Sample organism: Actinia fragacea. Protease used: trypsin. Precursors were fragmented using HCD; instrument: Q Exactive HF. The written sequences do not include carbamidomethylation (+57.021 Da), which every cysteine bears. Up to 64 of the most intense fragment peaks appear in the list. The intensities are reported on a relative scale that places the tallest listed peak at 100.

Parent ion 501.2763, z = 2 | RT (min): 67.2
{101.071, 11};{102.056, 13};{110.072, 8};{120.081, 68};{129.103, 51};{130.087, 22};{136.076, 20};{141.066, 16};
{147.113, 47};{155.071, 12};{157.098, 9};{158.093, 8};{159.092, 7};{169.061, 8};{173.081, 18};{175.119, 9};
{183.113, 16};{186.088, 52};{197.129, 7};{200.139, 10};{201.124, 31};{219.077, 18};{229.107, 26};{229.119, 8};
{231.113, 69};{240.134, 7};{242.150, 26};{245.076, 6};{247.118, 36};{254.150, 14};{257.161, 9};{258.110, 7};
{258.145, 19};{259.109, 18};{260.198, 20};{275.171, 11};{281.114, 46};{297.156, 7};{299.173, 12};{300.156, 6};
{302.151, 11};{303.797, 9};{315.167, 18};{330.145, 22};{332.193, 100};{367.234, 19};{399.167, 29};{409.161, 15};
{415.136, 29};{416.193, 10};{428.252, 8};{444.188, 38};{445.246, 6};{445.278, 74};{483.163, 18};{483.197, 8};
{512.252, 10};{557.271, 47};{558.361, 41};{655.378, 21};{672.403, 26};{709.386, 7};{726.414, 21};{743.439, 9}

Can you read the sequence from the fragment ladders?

For precursor m/z 501.2763 and charge 2+: neutral mass 1000.538 Da.

y series, reading in from the C-terminus, initial value water plus a proton (19.018):
y1 147.113: +128.095 = K
y2 275.171: +128.058 = Q
y3 332.193: +57.022 = G
y4 445.278: +113.085 = L/I
y5 558.361: +113.083 = L/I
y6 672.403: +114.042 = N
y7 743.439: +71.036 = A
From the end of the y ladder to the whole peptide (MH+): 258.11 = a stretch that the mass alone does not identify

We read the b series from the N-terminus, starting from a proton (1.007):
b2 259.109: +258.102 = a gap consistent with E + E
b3 330.145: +71.036 = A
b4 444.188: +114.043 = N
b5 557.271: +113.083 = L/I

From these steps alone: [gap 258.102]ANLLGQK. I and L are not distinguished.

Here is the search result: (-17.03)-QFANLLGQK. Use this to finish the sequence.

(-17.03)-QF accounts for the 258.102 gap (calc. 258.100).
Total: 1000.534 Da calculated, 1000.538 Da from the precursor.

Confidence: firm
Marked peaks:
ion	m/z
y3	332.193
y4	445.278
a2	231.113
imm. F	120.081
int AN	186.088
y1-H2O	129.103
b5	557.271
y1	147.113
y5	558.361
b4	444.188
y6	672.403
y1-NH3	130.087
b3	330.145
y6-NH3	655.378
y7-NH3	726.414
y2-NH3	258.145
b2	259.109
y3-NH3	315.167
int ANL	299.173
y2	275.171
imm. Q	101.071
a3	302.151
a4	416.193
y7	743.439
y2-H2O	257.161
y4-NH3	428.252
int AN-CO	158.093